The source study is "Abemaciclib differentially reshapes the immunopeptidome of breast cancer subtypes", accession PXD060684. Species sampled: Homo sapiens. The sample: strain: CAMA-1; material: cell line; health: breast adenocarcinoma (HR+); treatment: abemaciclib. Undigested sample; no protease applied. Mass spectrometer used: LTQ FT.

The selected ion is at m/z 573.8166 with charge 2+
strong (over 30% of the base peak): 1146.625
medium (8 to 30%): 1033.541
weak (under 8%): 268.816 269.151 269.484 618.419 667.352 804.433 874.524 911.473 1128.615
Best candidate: (+42.01)-TERRVPFSL
Posterior probability: 0.60
Competing matches: something else (0.40)
Measured neutral mass: 1145.619 Da
Peaks accounted for: 874.524 y7; 667.352 b5-NH3; 911.473 b7-NH3; 1146.625 parent